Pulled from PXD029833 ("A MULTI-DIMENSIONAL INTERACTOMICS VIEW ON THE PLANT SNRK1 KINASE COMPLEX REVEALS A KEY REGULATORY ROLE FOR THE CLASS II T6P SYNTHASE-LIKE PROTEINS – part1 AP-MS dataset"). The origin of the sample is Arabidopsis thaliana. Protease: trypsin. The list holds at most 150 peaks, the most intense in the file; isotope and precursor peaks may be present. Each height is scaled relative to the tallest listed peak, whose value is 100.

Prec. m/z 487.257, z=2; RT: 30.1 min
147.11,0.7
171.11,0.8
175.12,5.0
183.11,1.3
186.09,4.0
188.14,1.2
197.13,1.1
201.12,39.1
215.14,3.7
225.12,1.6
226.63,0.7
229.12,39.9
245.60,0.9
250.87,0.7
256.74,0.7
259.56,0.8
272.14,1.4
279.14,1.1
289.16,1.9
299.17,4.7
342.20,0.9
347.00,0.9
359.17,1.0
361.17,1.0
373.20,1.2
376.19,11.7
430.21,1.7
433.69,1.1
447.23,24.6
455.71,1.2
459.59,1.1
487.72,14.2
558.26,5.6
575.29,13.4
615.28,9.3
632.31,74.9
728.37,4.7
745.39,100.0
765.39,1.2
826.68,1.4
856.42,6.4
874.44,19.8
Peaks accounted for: 745.39 y7, 632.31 y6, 229.12 b2, 201.12 a2, 447.23 y4, 874.44 y8, 575.29 y5, 376.19 y3, 615.28 y6-NH3, 856.42 y8-H2O, 558.26 y5-NH3, 175.12 y1, 299.17 int. LGQ, 728.37 y7-NH3, 186.09 int. GQ, 289.16 y2, 430.21 y4-NH3, 272.14 y2-NH3, 373.20 y7^2+, 359.17 y3-NH3, 342.20 b3, 171.11 int. LG
Putative IDs:
1) VELGQASNR | near certain, 99%
Mods: none
Observed mass: 972.499 Da
Residues whose order the peaks leave open: none